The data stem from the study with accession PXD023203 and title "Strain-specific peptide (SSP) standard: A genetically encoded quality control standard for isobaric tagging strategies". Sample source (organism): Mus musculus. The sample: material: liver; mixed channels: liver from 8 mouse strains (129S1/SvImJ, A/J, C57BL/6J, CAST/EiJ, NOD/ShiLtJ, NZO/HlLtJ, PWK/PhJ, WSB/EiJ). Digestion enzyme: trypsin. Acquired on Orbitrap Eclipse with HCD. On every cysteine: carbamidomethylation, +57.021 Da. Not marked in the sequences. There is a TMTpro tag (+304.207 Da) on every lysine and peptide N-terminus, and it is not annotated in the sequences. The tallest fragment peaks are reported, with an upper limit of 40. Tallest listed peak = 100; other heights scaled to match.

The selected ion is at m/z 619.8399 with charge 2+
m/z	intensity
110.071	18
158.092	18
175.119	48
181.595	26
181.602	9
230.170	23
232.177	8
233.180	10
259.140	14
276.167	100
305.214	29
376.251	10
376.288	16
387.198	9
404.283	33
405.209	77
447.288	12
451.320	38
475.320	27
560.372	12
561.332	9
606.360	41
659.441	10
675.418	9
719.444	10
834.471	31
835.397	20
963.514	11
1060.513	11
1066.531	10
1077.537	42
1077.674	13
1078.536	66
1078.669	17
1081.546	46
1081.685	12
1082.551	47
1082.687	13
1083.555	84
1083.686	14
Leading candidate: VAMIDETR, confident
Elemental formula: C46[13C]7H92N12[15N]2O17S | Calculated mass: 1237.6661 Da | Precursor mass error: -0.7 ppm | Explained intensity: 46% | Bonds covered: 7 of 7 | Protein match: MICOS complex subunit Mic60 (Immt, Q8CAQ8) | Position in protein: 644-651 | Taxon: Mus musculus | Measured neutral mass: 1237.665 Da
Marked peaks: [(158.09, "y1-NH3"), (175.12, "y1"), (259.14, "y2-NH3"), (276.17, "y2"), (305.21, "whole tag"), (376.29, "a1"), (387.20, "y3-H2O"), (404.28, "b1"), (405.21, "y3"), (475.32, "b2"), (606.36, "b3"), (719.44, "b4"), (834.47, "b5"), (835.40, "y7"), (963.51, "b6")]